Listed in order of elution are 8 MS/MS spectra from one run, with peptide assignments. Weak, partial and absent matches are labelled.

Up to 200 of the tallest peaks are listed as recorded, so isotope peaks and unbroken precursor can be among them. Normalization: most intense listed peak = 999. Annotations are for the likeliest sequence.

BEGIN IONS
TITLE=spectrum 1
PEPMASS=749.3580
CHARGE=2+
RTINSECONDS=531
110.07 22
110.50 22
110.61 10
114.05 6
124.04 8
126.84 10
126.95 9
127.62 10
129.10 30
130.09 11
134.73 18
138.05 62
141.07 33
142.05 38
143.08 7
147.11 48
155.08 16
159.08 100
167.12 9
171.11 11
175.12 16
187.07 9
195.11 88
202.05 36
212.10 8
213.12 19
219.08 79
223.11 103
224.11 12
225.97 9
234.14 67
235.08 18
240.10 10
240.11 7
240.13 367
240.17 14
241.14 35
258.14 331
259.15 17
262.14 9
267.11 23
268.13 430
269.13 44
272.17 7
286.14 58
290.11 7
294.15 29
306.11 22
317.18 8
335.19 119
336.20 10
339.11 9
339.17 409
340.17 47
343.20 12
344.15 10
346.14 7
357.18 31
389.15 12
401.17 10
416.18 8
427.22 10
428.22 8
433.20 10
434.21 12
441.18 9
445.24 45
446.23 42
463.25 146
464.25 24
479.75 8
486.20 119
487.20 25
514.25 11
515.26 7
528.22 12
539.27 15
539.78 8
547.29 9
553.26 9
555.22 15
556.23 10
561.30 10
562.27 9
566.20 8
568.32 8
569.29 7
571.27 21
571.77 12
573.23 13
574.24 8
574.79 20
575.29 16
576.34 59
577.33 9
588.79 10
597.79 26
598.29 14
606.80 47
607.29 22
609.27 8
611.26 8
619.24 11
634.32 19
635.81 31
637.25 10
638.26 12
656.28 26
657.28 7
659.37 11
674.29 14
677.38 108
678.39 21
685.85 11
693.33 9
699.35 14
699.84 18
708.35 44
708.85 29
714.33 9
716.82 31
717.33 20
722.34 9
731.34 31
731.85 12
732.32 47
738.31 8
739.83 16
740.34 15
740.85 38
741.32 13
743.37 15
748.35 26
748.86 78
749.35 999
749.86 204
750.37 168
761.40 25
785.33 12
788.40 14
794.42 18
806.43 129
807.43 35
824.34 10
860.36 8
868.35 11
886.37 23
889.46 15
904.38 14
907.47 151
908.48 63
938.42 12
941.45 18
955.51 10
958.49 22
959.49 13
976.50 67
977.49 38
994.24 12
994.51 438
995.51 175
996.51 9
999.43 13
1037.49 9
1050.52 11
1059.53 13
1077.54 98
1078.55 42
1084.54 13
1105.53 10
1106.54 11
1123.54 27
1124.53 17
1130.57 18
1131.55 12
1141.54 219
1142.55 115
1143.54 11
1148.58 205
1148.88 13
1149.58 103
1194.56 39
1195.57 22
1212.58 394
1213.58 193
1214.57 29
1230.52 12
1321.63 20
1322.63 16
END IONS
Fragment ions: 147.11: y1 +K | 234.14: y2 +S | 335.19: y3 +T | 463.25: y4 +Q | 576.34: y5 +I | 677.38: y6 +T | 806.43: y7 +E | 907.47: y8 +T | 994.51: y9 +S | 1141.54: y10 +M(ox) | 571.27: y10^2+ | 1212.58: y11 +A | 606.80: y11^2+ | 286.14: b2 +E(cam)V | 357.18: b3 +A | 129.10: y1-H2O | 130.09: y1-NH3 | 317.18: y3-H2O | 445.24: y4-H2O | 446.23: y4-NH3 | 659.37: y6-H2O | 889.46: y8-H2O | 976.50: y9-H2O | 1077.54: y10-CH4SO | 539.27: y10-CH4SO^2+ | 562.27: y10-H2O^2+ | 1148.58: y11-CH4SO | 1194.56: y11-H2O | 574.79: y11-CH4SO^2+ | 597.79: y11-H2O^2+ | 268.13: b2-H2O | 339.17: b3-H2O | 486.20: b4-H2O | 573.23: b5-H2O | 904.38: b8-H2O | 159.08: a1 | 258.14: a2 | 740.85: precursor-NH3^2+ | 171.11: internal VA | 219.08: internal AM(ox) | 235.08: internal M(ox)S | 306.11: internal AM(ox)S | 259.15: a2 13C | 269.13: b2-H2O 13C | 336.20: y3 13C | 340.17: b3-H2O 13C | 464.25: y4 13C | 487.20: b4-H2O 13C | 571.77: y10^2+ 13C | 574.24: b5-H2O 13C | 575.29: y11-CH4SO^2+ 13C | 598.29: y11-H2O^2+ 13C | 678.39: y6 13C | 807.43: y7 13C | 908.48: y8 13C | 995.51: y9 13C | 996.51: y9 13C2 | 1078.55: y10-CH4SO 13C | 1142.55: y10 13C | 1149.58: y11-CH4SO 13C | 1195.57: y11-H2O 13C | 1213.58: y11 13C | 1214.57: y11 13C2
Peptide matches:
  E(cam)VAM(ox)STETIQTSK (confidence 0.40)
  other (confidence 0.60)

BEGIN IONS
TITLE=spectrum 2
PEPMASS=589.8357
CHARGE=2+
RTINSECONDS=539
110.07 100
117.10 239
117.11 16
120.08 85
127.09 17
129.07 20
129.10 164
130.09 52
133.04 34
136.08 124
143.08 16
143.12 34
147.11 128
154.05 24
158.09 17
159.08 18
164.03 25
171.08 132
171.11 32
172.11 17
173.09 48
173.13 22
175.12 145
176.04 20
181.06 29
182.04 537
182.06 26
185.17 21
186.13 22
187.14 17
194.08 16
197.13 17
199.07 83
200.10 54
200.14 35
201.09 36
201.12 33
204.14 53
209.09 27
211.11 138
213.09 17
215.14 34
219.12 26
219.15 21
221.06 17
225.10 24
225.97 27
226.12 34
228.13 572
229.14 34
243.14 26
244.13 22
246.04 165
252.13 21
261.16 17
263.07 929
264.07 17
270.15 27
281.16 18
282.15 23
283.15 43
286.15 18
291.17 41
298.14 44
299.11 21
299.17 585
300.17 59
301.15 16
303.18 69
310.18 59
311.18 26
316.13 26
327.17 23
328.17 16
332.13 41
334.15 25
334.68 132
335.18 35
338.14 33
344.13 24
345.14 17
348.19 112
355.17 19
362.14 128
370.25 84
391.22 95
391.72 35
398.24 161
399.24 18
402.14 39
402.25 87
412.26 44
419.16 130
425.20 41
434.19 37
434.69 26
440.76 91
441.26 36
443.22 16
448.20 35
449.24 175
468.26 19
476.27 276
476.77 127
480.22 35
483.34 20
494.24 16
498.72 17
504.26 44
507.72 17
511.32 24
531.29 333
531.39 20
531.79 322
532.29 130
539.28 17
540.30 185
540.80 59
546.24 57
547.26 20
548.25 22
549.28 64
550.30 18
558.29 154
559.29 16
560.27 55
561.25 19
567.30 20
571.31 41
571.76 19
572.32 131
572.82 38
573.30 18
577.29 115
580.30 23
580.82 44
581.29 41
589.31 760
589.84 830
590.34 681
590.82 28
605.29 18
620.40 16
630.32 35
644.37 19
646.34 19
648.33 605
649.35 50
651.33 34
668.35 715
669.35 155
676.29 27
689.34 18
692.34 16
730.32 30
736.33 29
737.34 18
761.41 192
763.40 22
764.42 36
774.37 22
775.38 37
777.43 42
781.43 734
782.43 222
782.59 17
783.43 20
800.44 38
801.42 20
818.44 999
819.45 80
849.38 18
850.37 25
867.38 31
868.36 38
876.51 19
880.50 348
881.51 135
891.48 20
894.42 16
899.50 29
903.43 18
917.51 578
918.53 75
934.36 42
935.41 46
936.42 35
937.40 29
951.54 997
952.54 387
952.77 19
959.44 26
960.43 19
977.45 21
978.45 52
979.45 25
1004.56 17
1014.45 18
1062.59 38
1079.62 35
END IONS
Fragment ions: 175.12: y1 +R | 303.18: y2 +Q | 402.25: y3 +V | 531.29: y4 +E | 668.35: y5 +H | 334.68: y5^2+ | 781.43: y6 +I | 391.22: y6^2+ | 880.50: y7 +V | 440.76: y7^2+ | 951.54: y8 +A | 476.27: y8^2+ | 540.30: y9^2+ +Q | 228.13: b2 +VQ | 299.17: b3 +A | 398.24: b4 +V | 511.32: b5 +I | 1004.56: b9 | 158.09: y1-NH3 | 286.15: y2-NH3 | 651.33: y5-NH3 | 211.11: b2-NH3 | 281.16: b3-H2O | 282.15: b3-NH3 | 200.14: a2 | 370.25: a4 | 589.84: precursor^2+ | 143.12: internal AV-CO | 171.11: internal AV | 172.11: internal QA-CO | 200.10: internal QA | 110.07: immonium H | 229.14: b2 13C | 300.17: b3 13C | 391.72: y6^2+ 13C | 399.24: b4 13C | 441.26: y7^2+ 13C | 476.77: y8^2+ 13C | 532.29: y4 13C | 540.80: y9^2+ 13C | 590.34: precursor^2+ 13C | 669.35: y5 13C | 782.43: y6 13C | 881.51: y7 13C | 952.54: y8 13C
Peptide matches:
  VQAVIHEVQR (confidence 0.99)
Chemical formula: C51H87N17O15
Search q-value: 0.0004

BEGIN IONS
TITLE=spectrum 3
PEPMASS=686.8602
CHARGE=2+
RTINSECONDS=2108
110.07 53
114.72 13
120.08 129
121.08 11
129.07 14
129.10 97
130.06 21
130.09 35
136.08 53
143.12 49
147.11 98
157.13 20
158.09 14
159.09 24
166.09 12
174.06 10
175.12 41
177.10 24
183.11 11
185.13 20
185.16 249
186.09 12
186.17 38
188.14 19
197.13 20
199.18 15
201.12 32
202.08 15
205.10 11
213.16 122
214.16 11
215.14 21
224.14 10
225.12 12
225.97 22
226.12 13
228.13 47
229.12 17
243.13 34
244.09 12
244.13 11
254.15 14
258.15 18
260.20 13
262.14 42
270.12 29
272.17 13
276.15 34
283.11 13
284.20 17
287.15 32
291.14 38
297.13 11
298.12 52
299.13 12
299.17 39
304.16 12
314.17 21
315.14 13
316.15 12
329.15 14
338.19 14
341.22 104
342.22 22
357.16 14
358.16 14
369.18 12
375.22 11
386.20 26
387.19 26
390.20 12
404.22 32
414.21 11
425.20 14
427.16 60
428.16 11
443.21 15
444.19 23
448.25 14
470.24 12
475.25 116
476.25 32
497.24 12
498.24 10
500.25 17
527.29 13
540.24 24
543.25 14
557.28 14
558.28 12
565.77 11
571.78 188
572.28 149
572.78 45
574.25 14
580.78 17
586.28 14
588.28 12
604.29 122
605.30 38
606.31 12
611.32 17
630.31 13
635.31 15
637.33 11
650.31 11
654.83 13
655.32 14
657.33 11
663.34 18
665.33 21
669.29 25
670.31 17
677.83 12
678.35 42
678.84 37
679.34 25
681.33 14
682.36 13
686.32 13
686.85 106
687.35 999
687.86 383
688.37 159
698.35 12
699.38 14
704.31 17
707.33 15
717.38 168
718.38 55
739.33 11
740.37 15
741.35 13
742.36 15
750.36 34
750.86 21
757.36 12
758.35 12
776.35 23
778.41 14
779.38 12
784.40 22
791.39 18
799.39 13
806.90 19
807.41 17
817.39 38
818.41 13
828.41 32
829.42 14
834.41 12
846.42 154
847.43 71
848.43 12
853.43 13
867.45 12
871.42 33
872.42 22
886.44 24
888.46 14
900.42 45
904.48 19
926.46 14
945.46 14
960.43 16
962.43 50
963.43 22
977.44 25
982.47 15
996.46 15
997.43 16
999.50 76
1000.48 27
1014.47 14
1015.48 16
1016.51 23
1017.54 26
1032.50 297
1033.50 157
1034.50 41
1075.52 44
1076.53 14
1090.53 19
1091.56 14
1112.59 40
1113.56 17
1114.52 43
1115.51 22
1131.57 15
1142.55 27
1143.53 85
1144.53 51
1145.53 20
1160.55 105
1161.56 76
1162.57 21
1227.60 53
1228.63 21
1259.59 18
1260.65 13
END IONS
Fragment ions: 147.11: y1 +K | 276.15: y2 +E | 404.22: y3 +Q | 475.25: y4 +A | 604.29: y5 +E | 717.38: y6 +L | 846.42: y7 +E | 1032.50: y8 +W | 1160.55: y9 +Q | 580.78: y9^2+ | 630.31: y10^2+ +V | 213.16: b2 +LV | 341.22: b3 +Q | 129.10: y1-H2O | 130.09: y1-NH3 | 258.15: y2-H2O | 386.20: y3-H2O | 586.28: y5-H2O | 828.41: y7-H2O | 1015.48: y8-NH3 | 1142.55: y9-H2O | 1143.53: y9-NH3 | 571.78: y9-H2O^2+ | 185.16: a2 | 215.14: internal EL-CO | 225.12: internal EL-H2O | 228.13: internal VQ | 243.13: internal EL | 287.15: internal QW-CO | 314.17: internal LEA | 315.14: internal QW | 414.21: internal VQW | 443.21: internal ELEA | 444.19: internal QWE | 543.25: internal VQWE | 159.09: immonium W | 186.17: a2 13C | 214.16: b2 13C | 342.22: b3 13C | 476.25: y4 13C | 572.28: y9-H2O^2+ 13C | 572.78: y9-H2O^2+ 13C2 | 605.30: y5 13C | 718.38: y6 13C | 829.42: y7-H2O 13C | 847.43: y7 13C | 848.43: y7 13C2 | 1033.50: y8 13C | 1034.50: y8 13C2 | 1144.53: y9-NH3 13C | 1145.53: y9-NH3 13C2 | 1161.56: y9 13C | 1162.57: y9 13C2
Peptide matches:
  LVQWELEAQEK (confidence 0.99)
Chemical formula: C62H97N15O20
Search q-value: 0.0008

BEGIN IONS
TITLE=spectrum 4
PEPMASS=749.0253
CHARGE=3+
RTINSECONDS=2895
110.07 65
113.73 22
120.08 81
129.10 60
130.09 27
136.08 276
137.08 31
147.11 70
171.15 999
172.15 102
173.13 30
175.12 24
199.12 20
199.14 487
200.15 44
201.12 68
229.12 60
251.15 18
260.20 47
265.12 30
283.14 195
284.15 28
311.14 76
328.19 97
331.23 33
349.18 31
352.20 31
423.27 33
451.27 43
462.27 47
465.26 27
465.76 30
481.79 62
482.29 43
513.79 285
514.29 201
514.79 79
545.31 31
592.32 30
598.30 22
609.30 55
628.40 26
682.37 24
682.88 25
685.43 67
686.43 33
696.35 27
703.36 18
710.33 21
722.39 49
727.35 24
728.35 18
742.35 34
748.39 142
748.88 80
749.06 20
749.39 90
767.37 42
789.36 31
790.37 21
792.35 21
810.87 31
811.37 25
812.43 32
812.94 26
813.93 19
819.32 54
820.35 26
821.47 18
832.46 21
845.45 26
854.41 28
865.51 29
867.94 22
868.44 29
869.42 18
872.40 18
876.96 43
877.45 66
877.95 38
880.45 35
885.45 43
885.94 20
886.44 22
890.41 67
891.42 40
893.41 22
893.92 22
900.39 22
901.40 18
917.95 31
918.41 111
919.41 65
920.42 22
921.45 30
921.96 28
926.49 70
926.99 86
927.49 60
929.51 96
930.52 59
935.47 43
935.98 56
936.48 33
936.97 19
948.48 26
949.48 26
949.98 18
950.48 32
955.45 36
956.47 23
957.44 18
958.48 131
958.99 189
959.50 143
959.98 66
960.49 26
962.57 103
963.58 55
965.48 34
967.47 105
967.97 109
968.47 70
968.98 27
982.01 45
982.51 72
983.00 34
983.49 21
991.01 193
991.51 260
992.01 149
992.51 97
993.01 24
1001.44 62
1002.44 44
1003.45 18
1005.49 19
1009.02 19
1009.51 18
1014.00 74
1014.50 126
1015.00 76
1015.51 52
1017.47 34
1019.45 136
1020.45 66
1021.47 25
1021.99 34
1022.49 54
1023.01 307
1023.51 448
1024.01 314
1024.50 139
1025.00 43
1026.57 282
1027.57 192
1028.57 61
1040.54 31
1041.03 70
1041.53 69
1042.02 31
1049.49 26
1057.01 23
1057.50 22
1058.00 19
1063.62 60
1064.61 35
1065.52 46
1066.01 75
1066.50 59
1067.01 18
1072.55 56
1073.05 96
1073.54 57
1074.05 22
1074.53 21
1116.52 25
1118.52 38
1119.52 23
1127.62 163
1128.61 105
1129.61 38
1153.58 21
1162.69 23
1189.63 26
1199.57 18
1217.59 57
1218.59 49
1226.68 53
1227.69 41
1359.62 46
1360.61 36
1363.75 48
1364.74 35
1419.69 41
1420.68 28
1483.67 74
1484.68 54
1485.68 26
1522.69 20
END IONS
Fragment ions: 175.12: y1 +R | 349.18: y3 +SS | 462.27: y4 +I | 609.30: y5 +M(ox) | 722.39: y6 +L | 885.45: y7 +Y | 1014.50: y8 +E | 1483.67: y12 | 810.87: y13^2+ +H | 917.95: y15^2+ +TL | 967.47: y16^2+ +V | 311.14: b2 +YF | 1359.62: b11 | 1522.69: b12 +Y | 545.31: y5-CH4SO | 885.94: y15-CH4SO^2+ | 935.47: y16-CH4SO^2+ | 283.14: a2 | 110.07: immonium H | 120.08: immonium F | 136.08: immonium Y | 137.08: immonium Y 13C | 284.15: a2 13C | 811.37: y13^2+ 13C | 886.44: y15-CH4SO^2+ 13C | 935.98: y16-CH4SO^2+ 13C | 936.48: y16-CH4SO^2+ 13C2 | 936.97: y16-CH4SO^2+ 13C3 | 967.97: y16^2+ 13C | 968.47: y16^2+ 13C2 | 968.98: y16^2+ 13C3 | 1015.51: y8 13C | 1484.68: y12 13C | 1485.68: y12 13C2
Peptide matches:
  YFVTLHPENEEYLM(ox)ISSR picked at isotope +1 (confidence 0.99)
Chemical formula: C101H150N24O32S
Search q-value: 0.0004

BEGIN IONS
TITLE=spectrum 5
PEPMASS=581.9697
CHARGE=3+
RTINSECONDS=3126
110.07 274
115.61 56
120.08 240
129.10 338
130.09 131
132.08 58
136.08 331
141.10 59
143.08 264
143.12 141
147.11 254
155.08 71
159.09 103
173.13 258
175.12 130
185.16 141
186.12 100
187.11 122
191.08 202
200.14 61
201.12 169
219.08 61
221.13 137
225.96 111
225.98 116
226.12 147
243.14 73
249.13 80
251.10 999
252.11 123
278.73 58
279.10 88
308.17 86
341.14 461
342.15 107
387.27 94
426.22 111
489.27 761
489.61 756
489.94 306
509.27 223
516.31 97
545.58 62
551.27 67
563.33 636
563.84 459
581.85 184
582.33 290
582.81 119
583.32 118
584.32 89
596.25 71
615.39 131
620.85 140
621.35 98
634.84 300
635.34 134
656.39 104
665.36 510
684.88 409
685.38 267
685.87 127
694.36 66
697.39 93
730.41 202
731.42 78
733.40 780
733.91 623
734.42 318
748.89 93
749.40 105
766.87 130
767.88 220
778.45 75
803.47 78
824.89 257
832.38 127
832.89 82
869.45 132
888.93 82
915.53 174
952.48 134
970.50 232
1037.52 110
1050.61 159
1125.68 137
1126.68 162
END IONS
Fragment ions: 175.12: y1 +R | 387.27: y3 +VL | 516.31: y4 +E | 615.39: y5 +V | 730.41: y6 +D | 915.53: y7 +K(cam) | 1125.68: y9 +PL | 563.33: y9^2+ | 620.85: y10^2+ +D | 684.88: y12^2+ +GA | 733.40: y13^2+ +P | 489.27: y13^3+ | 279.10: b2 +DY | 251.10: a2 | 226.12: internal PGA | 341.14: internal PGAD | 136.08: immonium Y | 252.11: a2 13C | 342.15: internal PGAD 13C | 489.61: y13^3+ 13C | 489.94: y13^3+ 13C2 | 563.84: y9^2+ 13C | 621.35: y10^2+ 13C | 685.38: y12^2+ 13C | 731.42: y6 13C | 733.91: y13^2+ 13C | 734.42: y13^2+ 13C2 | 1126.68: y9 13C
Peptide matches:
  DYPGADPLK(cam)DVEVLR (confidence 0.75)
  other (confidence 0.25)

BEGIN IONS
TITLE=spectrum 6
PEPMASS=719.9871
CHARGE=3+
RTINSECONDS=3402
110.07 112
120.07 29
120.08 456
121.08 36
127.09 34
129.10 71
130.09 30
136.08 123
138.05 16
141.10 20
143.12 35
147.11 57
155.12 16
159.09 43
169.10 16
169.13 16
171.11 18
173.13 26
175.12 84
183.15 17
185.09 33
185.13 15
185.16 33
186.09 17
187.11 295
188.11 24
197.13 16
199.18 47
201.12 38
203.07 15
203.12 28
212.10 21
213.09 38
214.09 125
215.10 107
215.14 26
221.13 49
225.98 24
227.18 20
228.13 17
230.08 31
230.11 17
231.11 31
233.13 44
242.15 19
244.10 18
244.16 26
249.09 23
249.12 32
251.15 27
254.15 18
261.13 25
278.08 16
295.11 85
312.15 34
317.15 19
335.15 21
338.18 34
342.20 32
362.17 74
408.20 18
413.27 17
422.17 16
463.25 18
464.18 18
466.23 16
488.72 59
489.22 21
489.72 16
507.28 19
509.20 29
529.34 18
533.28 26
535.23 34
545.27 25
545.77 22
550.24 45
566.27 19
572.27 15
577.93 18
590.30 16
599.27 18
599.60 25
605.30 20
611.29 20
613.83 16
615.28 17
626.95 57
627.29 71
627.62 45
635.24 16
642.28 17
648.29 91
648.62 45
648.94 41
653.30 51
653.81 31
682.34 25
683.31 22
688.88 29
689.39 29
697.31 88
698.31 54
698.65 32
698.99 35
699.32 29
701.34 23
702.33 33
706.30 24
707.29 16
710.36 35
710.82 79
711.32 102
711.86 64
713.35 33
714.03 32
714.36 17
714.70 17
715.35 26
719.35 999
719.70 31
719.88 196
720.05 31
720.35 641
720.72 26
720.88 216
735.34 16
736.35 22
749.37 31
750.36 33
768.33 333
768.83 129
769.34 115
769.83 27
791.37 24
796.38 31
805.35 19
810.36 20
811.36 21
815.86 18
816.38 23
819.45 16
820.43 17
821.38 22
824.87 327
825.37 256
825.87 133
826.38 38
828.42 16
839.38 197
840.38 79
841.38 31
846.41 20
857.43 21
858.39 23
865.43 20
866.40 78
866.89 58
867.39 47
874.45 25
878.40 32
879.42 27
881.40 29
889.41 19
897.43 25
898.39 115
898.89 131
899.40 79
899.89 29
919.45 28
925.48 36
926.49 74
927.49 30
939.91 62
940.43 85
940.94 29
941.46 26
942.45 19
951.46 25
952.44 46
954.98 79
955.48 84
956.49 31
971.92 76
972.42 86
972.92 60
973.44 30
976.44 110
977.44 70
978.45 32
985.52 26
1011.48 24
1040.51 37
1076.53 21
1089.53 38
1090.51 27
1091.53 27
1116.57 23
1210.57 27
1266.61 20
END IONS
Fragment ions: 175.12: y1 +R | 335.15: y2 +C(cam) | 550.24: y4 +SQ | 697.31: y5 +F | 768.33: y6 +A | 839.38: y7 +A | 976.44: y8 +H | 488.72: y8^2+ | 1089.53: y9 +L | 545.27: y9^2+ | 653.30: y11^2+ +SE | 710.82: y12^2+ +D | 824.87: y14^2+ +LD | 898.39: y15^2+ +M(ox) | 971.92: y16^2+ +F | 215.10: b2 +DV | 362.17: b3 +F | 509.20: b4 +M(ox) | 821.38: y7-H2O | 815.86: y14-H2O^2+ | 187.11: a2 | 203.07: internal DS | 233.13: internal M(ox)L-CO | 251.15: internal LH | 261.13: internal M(ox)L | 295.11: internal FM(ox) | 408.20: internal FM(ox)L | 110.07: immonium H | 120.08: immonium F | 121.08: immonium F 13C | 188.11: a2 13C | 489.22: y8^2+ 13C | 545.77: y9^2+ 13C | 653.81: y11^2+ 13C | 698.31: y5 13C | 711.32: y12^2+ 13C | 769.34: y6 13C | 825.37: y14^2+ 13C | 825.87: y14^2+ 13C2 | 826.38: y14^2+ 13C3 | 840.38: y7 13C | 841.38: y7 13C2 | 898.89: y15^2+ 13C | 899.40: y15^2+ 13C2 | 972.42: y16^2+ 13C | 972.92: y16^2+ 13C2 | 977.44: y8 13C | 978.45: y8 13C2
Peptide matches:
  DVFM(ox)LDDSELHAAFSQC(cam)R picked at isotope +1 (confidence 0.99)
Chemical formula: C91H137N25O32S2
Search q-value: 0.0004

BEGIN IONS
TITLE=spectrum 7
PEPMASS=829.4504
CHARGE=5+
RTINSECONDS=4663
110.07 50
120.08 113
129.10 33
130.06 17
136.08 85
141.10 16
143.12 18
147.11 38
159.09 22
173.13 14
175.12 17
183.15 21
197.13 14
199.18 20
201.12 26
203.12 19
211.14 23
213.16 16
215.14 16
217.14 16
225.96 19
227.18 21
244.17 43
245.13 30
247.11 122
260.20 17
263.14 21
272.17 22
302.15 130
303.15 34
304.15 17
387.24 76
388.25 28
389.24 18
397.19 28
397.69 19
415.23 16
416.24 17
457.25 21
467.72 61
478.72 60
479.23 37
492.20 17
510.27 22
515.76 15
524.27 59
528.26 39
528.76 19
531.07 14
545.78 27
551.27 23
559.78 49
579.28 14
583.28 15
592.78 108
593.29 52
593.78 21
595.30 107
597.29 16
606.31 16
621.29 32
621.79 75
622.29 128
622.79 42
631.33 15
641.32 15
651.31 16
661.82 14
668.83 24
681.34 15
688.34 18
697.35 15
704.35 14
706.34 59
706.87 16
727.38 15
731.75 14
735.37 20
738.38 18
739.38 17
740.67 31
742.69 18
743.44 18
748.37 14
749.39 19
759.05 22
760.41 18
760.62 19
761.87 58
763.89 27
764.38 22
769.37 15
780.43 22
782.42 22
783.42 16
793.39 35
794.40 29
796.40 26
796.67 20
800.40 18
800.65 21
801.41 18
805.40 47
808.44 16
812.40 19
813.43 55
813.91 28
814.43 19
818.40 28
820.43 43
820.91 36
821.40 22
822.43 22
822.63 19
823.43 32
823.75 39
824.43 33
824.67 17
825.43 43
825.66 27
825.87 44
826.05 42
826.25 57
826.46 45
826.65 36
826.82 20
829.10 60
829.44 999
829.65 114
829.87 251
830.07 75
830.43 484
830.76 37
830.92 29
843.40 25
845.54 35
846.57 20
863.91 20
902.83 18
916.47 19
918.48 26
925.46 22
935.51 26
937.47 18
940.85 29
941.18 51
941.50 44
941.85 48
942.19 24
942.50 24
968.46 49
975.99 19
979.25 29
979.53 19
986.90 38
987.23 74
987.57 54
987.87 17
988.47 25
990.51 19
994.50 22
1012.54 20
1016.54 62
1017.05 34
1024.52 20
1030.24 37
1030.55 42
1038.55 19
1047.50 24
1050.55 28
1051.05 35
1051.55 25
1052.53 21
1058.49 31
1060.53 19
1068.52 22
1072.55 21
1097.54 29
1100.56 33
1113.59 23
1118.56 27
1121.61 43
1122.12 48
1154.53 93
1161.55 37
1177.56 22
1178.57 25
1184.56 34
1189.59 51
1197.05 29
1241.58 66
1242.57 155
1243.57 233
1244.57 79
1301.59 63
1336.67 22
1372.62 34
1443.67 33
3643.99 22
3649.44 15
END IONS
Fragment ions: 147.11: y1 +K | 260.20: y2 +L | 845.54: y7 | 780.43: y13^2+ | 986.90: y27^3+ | 793.39: b7 | 397.19: b7^2+ | 478.72: b8^2+ +Y | 528.26: b9^2+ +V | 1184.56: b10 +E | 592.78: b10^2+ | 748.37: b13^2+ +PTI | 975.99: b18^2+ | 129.10: y1-H2O | 796.40: b14-NH3^2+ | 1177.56: b22-NH3^2+ | 203.12: a2 | 825.66: precursor-H2O^5+ | 110.07: immonium H | 120.08: immonium F | 136.08: immonium Y | 397.69: b7^2+ 13C | 479.23: b8^2+ 13C | 528.76: b9^2+ 13C | 987.23: y27^3+ 13C | 987.57: y27^3+ 13C2
Peptide matches:
  VMDRPGHYVEPTIITGLAHDAPIVHTETFVPILYVLK picked at isotope +1 (confidence 0.60)
  other (confidence 0.40)

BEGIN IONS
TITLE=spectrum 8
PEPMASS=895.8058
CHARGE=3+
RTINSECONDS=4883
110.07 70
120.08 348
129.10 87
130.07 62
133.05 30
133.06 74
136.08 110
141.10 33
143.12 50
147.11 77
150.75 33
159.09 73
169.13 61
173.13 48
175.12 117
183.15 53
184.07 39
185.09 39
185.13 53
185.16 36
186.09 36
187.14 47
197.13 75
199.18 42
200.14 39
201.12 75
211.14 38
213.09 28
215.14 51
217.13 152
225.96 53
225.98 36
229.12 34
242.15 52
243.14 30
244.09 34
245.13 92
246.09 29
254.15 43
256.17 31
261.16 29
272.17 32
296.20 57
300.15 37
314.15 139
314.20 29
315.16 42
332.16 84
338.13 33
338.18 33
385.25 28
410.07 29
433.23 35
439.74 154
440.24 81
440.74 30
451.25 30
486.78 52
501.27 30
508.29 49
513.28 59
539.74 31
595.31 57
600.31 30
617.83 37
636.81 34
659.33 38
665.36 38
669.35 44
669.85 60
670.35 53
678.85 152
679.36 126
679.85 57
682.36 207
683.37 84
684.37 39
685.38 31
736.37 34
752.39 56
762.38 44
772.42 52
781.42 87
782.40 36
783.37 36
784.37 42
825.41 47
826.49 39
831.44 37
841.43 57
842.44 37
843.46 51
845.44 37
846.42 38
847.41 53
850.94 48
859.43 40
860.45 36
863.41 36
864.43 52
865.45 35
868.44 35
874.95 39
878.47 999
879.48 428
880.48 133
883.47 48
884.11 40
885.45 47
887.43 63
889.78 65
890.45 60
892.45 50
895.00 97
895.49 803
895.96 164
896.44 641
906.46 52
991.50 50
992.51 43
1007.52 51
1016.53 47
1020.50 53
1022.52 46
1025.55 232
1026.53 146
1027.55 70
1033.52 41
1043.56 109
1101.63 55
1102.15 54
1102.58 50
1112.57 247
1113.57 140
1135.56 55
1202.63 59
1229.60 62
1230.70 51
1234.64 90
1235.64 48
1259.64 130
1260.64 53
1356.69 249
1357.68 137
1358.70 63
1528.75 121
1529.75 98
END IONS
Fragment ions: 175.12: y1 +R | 338.18: y2 +Y | 508.29: y4 +GL | 595.31: y5 +S | 682.36: y6 +S | 781.42: y7 +V | 878.47: y8 +P | 439.74: y8^2+ | 1025.55: y9 +F | 513.28: y9^2+ | 1112.57: y10 +S | 1259.64: y11 +F | 1356.69: y12 +P | 678.85: y12^2+ | 736.37: y13^2+ +D | 1528.75: y14 +G | 892.45: y17^2+ +AAI | 201.12: b2 +LS | 314.20: b3 +I | 385.25: b4 +A | 1043.56: b11 | 860.45: y8-H2O | 1007.52: y9-H2O | 669.85: y12-H2O^2+ | 296.20: b3-H2O | 883.47: b9-H2O | 1026.53: b11-NH3 | 173.13: a2 | 889.78: precursor-NH3^3+ | 169.13: internal PV-CO | 185.09: internal DP-CO | 185.13: internal IA | 197.13: internal PV | 213.09: internal DP | 217.13: internal PF-CO | 242.15: internal AIG | 245.13: internal PF | 314.15: internal PFS-H2O | 332.16: internal PFS | 120.08: immonium F | 136.08: immonium Y | 315.16: internal PFS-H2O 13C | 440.24: y8^2+ 13C | 440.74: y8^2+ 13C2 | 670.35: y12-H2O^2+ 13C | 679.36: y12^2+ 13C | 683.37: y6 13C | 684.37: y6 13C2 | 879.48: y8 13C | 880.48: y8 13C2 | 1113.57: y10 13C | 1260.64: y11 13C | 1529.75: y14 13C
Peptide matches:
  LSIASTQSLAAIGDPFSFPVSSGLYR picked at isotope +1 (confidence 0.99)
Chemical formula: C122H190N30O38
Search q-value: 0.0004

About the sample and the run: Organism(s): Scophthalmus maximus. The sample: material: liver lipid droplets; time: 48 hours post-injection; treatment: PBS injection (control). The protein sample was treated with trypsin for digestion. Peptides were fragmented with HCD and the spectra were recorded on Q Exactive HF.